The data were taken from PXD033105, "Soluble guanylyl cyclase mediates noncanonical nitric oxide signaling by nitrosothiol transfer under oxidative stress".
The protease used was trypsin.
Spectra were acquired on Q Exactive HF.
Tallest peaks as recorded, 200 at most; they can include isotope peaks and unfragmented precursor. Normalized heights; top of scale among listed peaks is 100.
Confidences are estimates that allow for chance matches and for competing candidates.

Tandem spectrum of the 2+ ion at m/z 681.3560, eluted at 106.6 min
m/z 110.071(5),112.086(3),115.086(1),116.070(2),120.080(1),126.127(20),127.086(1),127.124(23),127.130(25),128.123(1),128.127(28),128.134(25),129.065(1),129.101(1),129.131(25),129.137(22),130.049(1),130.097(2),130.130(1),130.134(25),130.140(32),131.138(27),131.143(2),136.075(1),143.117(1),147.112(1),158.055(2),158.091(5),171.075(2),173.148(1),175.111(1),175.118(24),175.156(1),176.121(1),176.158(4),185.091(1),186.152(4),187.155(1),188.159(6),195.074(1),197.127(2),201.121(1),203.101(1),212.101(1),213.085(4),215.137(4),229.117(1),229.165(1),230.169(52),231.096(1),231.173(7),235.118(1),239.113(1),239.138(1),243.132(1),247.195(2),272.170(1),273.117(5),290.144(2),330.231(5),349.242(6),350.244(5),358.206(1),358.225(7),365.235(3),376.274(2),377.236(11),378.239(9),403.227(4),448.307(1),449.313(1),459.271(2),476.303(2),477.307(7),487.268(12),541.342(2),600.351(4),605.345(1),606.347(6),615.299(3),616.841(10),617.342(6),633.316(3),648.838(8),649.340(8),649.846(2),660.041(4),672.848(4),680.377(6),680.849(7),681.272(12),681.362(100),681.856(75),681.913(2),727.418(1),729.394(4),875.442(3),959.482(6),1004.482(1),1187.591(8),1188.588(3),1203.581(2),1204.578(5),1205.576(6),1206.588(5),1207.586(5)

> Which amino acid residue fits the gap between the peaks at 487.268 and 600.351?
gap=113.083; residue=leucine or isoleucine (L/I); residue mass=113.084

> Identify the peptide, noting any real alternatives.
[TMT6plex]-QELETELDR (prob. 99%)

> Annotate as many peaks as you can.
112.086 [imm(R-NH3)] | 126.127 [reporter] | 127.124 [reporter] | 127.130 [reporter] | 128.123 [reporter] | 128.127 [reporter] | 128.134 [reporter] | 129.131 [reporter] | 129.137 [reporter] | 130.130 [reporter] | 130.134 [reporter] | 130.140 [reporter] | 131.138 [reporter] | 131.143 [reporter] | 158.091 [y1-NH3] | 175.118 [y1] | 176.121 [y1 isotope] | 230.169 [cleaved tag] | 231.173 [cleaved tag isotope] | 273.117 [y2-NH3] | 290.144 [y2] | 330.231 [a1] | 358.225 [b1] | 403.227 [y3] | 459.271 [a2] | 487.268 [b2] | 600.351 [b3] | 615.299 [y5-H2O] | 633.316 [y5] | 672.848 [precursor-NH3²⁺] | 729.394 [b4] | 875.442 [y7] | 959.482 [b6] | 1004.482 [y8] | 1187.591 [b8] | 1188.588 [b8 isotope]

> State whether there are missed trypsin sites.
None.